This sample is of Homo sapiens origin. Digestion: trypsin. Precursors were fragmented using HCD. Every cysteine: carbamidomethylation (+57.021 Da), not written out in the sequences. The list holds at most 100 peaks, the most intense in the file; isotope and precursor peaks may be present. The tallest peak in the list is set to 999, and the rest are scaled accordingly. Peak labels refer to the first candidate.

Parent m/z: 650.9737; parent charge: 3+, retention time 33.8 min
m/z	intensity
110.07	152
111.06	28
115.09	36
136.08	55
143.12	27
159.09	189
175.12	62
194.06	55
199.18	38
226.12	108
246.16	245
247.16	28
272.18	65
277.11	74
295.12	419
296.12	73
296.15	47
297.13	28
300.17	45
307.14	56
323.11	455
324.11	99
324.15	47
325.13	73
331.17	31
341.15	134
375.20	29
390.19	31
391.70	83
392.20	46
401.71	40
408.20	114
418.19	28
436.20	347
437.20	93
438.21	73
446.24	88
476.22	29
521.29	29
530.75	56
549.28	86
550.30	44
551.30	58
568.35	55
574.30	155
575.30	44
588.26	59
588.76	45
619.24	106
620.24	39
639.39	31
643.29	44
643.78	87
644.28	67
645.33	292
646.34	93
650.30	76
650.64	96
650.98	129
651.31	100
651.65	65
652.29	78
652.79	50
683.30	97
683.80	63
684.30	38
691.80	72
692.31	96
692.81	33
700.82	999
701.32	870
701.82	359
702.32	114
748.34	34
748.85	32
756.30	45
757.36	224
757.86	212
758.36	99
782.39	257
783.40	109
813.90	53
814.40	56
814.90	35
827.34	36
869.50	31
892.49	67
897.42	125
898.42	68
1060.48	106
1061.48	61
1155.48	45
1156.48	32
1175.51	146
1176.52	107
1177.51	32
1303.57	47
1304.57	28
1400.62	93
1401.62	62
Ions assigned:
175.12 → y1 +R
246.16 → y2 +A
375.20 → y3 +E
446.24 → y4 +A
574.30 → y5 +Q
645.33 → y6 +A
782.39 → y7 +H
391.70 → y7++
897.42 → y8 +D
1060.48 → y9 +Y
530.75 → y9++
1175.51 → y10 +D
588.26 → y10++
1303.57 → y11 +Q
1400.62 → y12 +P
700.82 → y12++
757.36 → y13++ +L
813.90 → y14++ +I
324.15 → b2 +HW
643.29 → y11-H2O++
643.78 → y11-NH3++
691.80 → y12-H2O++
692.31 → y12-NH3++
296.15 → a2
226.12 → int. PQ
272.18 → int. WI-CO
300.17 → int. WI
341.15 → int. PQD
619.24 → int. PQDYD
756.30 → int. PQDYDH
110.07 → imm. H
136.08 → imm. Y
159.09 → imm. W
247.16 → y2 isotope
392.20 → y7++ isotope
575.30 → y5 isotope
588.76 → y10++ isotope
620.24 → int. PQDYD isotope
644.28 → y11-NH3++ isotope
646.34 → y6 isotope
692.81 → y12-NH3++ isotope
701.32 → y12++ isotope
701.82 → y12++ 2nd isotope
702.32 → y12++ 3rd isotope
757.86 → y13++ isotope
758.36 → y13++ 2nd isotope
783.40 → y7 isotope
814.40 → y14++ isotope
814.90 → y14++ 2nd isotope
898.42 → y8 isotope
1061.48 → y9 isotope
1176.52 → y10 isotope
1304.57 → y11 isotope
1401.62 → y12 isotope
Candidate peptides:
#1 HWILPQDYDHAQAEAR selected as M+1: highly likely
PTMs: none
Theoretical neutral mass: 1948.9180 Da
Share of listed intensity explained: 66%
Protein match: Reticulocalbin-1 (RCN1, Q15293)
Taxon: Homo sapiens
Precursor neutral mass: 1949.899 Da (M+1 peak)